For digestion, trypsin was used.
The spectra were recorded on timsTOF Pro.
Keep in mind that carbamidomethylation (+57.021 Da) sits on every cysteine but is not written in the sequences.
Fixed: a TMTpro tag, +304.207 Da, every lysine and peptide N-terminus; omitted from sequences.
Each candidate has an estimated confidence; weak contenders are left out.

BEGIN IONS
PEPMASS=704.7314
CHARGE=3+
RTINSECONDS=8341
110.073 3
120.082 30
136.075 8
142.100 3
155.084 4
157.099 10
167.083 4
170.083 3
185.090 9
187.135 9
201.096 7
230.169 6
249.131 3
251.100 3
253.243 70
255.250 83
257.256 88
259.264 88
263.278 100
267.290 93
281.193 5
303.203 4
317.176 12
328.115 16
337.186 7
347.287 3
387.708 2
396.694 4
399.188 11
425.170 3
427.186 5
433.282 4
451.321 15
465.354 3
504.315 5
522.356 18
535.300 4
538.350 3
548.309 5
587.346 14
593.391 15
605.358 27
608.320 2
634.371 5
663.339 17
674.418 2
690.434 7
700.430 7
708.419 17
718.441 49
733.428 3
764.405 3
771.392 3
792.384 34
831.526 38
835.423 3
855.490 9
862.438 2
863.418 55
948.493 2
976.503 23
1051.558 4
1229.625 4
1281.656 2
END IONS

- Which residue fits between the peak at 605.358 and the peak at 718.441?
  gap=113.083; residue=leucine or isoleucine (L/I); residue mass=113.084

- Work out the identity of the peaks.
  y1 (451.321) | y2 (522.356) | y3 (593.391) | y4 (708.419) | y5 (855.490) | y7(2+) (535.300) | y9 (1281.656) | b2 (504.315) | b3 (605.358) | b4 (718.441) | b5 (831.526) | b3-18 (587.346) | b4-18 (700.430) | int(PDD) (328.115) | imm(F) (120.082)

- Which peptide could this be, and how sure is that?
  QATLIPDDVFDAAK
Confidence: 99%
Also possible: none close

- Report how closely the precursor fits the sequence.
  theoretical_mz=704.7326; error=-1.7 ppm.

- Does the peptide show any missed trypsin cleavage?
  No.

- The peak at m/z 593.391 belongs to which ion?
  m/z 593.391 = y3; the last 3 residues (AAK), charge 1+.